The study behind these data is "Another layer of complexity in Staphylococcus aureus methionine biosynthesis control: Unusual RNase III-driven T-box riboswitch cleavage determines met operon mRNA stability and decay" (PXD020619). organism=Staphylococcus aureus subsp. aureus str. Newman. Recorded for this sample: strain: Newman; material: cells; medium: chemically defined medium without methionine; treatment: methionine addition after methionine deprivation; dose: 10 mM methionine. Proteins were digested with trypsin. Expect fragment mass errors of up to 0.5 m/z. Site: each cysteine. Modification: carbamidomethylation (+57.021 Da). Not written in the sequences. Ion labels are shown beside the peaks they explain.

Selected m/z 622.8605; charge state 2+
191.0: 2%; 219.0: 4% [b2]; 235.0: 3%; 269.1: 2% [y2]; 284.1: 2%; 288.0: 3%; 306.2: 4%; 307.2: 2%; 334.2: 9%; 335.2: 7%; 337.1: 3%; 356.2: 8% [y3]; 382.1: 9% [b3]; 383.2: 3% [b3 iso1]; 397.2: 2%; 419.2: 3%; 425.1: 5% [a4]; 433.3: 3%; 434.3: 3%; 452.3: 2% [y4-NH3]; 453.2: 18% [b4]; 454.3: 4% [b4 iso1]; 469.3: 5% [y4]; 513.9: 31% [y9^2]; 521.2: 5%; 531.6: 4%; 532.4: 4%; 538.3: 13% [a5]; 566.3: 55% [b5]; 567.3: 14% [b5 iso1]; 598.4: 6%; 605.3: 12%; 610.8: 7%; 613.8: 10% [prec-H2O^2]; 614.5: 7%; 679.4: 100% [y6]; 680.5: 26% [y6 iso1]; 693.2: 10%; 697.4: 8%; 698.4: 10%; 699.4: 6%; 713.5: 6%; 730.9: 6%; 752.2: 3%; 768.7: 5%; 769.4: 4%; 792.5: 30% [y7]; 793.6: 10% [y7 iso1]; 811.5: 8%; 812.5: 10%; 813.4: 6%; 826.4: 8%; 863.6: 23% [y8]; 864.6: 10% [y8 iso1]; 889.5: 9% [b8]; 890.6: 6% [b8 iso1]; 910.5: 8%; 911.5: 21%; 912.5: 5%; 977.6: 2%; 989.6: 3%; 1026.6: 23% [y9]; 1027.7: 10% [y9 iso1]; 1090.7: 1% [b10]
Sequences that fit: {"AFYALPLLSNK[+8.0142]": 0.99}
Mass error: +0.7 ppm
Matched intensity: 66%
Bonds covered: 8 of 10
Protein: DNA polymerase I (polA, A0A0H3K8Y7)
Location: 16-26
Order taken from the database: A1-F2, P6-L7